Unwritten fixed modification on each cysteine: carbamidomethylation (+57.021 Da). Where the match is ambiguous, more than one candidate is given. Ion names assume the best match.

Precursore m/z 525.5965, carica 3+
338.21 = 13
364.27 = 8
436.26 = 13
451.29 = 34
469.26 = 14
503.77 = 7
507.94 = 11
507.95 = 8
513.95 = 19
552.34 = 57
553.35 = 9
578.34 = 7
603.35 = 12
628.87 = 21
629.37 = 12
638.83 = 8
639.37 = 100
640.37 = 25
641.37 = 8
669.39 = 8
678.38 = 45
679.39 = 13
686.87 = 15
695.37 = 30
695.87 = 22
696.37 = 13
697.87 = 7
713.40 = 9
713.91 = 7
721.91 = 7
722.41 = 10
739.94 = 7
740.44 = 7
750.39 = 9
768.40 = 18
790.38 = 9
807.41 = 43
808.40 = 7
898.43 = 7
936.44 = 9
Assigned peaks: 338.21 -> y2+, 436.26 -> b4+, 451.29 -> y3+, 513.95 -> y8++, 552.34 -> y4+, 553.35 -> y4+ 13C, 638.83 -> y10++, 639.37 -> y5+, 640.37 -> y5+ 13C, 678.38 -> b6+, 679.39 -> b6+ 13C, 695.37 -> y11++, 750.39 -> y6-H2O+ or y12-H2O++, 768.40 -> y6+, 790.38 -> b7-NH3+, 807.41 -> b7+, 808.40 -> b7+ 13C, 936.44 -> b8+
Potential peptides:
1. GQIHIEEESTIRY - 99%
Calculated mass: 1573.7736 Da; Precursor mass error: -3.8 ppm; Share of listed intensity explained: 67%; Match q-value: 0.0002; Protein: Synemin (SYNM, O15061); Measured neutral mass: 1573.768 Da; Order not fixed by the main ion series: G1-Q2, R12-Y13

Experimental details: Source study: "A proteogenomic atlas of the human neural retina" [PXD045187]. The analysed material came from Homo sapiens. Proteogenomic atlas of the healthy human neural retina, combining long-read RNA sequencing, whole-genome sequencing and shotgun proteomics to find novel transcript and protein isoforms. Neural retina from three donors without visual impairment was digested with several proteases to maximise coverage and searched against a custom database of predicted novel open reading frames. Retina homogenised, reduced/alkylated, in-solution digestion with trypsin, chymotrypsin or LysC+AspN; Evosep One C18 (30 samples/day), timsTOF Pro 2, positive mode dda-PASEF. Proteolysis: chymotrypsin. Run on timsTOF Pro 2. The fragment scans are low resolution (about ±0.5 m/z).